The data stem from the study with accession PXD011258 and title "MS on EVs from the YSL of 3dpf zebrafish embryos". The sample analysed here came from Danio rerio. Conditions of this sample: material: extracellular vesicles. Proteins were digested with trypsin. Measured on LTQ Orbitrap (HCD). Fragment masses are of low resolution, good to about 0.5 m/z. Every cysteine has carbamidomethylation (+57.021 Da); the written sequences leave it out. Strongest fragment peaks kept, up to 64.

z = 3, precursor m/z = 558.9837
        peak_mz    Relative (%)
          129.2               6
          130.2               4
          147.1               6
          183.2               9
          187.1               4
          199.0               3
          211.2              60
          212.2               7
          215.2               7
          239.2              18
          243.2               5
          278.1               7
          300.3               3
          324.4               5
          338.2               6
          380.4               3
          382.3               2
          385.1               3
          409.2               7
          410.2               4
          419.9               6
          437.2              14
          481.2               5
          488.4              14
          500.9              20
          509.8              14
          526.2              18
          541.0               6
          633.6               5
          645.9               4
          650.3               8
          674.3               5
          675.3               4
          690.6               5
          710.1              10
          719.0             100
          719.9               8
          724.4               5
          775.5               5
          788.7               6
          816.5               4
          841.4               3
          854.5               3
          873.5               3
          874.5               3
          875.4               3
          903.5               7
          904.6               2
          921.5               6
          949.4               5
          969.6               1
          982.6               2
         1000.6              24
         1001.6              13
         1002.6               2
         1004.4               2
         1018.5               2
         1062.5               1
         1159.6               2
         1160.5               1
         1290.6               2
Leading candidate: [+26.0157]-VLGNAGHPSSLKPIMK (fairly confident)
Protein: Vitellogenin 2 (vtg2, Q1MTC4)
Position in protein: 483-498
Protein's organism: Danio rerio
Observed mass: 1673.929 Da
Stretches of unproven order: G3-A5, G6-H7, S10-K12, P13-I14
Annotated peaks: y1-H2O (129.2), y1 (147.1), a2 (211.2), b2 (239.2), y2 (278.1), b7 2+ (338.2), b5 (481.2), y4 (488.4), y9 2+ (500.9), y14-H2O 2+ (710.1), y14 2+ (719.0), y15 2+ (775.5), y7 (816.5), b9-H2O (841.4), y8 (903.5), y8 13C (904.6), y9 (1000.6), y9 13C (1001.6)